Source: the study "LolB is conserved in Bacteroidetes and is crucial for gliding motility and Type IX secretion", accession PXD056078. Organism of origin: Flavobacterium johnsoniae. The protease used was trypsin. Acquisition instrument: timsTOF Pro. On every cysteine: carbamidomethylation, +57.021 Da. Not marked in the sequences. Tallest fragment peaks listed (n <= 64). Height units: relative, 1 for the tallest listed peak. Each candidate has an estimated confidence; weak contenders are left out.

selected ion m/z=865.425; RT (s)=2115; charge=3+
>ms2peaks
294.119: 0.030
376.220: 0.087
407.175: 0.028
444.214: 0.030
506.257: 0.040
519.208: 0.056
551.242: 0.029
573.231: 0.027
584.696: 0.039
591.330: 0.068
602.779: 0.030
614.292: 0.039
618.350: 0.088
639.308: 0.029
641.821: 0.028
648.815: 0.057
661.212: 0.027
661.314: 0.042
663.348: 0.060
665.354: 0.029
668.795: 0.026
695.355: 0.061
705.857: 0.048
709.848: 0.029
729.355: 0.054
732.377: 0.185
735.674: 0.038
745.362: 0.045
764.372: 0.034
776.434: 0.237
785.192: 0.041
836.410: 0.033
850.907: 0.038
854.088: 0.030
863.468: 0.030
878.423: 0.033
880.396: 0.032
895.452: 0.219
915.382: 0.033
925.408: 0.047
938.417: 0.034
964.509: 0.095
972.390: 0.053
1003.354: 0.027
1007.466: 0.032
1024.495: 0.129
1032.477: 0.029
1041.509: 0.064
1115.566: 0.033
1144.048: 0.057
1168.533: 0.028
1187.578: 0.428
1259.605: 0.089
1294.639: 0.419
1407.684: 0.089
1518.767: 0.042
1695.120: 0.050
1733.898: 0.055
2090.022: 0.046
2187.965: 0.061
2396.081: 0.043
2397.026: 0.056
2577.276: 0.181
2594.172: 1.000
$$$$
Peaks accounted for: 376.220 -> y3 | 618.350 -> y5 | 639.308 -> b13-NH3++ | 641.821 -> y10-H2O++ | 663.348 -> b7 | 695.355 -> b14-H2O++ | 732.377 -> y6 | 776.434 -> b8 | 863.468 -> b9 | 878.423 -> y7-NH3 | 895.452 -> y7 | 964.509 -> b10 | 1007.466 -> y8-NH3 | 1024.495 -> y8 | 1187.578 -> y9 | 1294.639 -> b13 | 1407.684 -> b14 | 2090.022 -> b19
Shortlist:
1) KAGTAYAISTNTDIYEYNLETQK	0.99
Molecular formula: C114H176N28O41
Monoisotopic mass: 2593.2548 Da
Bonds covered: 12 of 22
Measured neutral mass: 2593.253 Da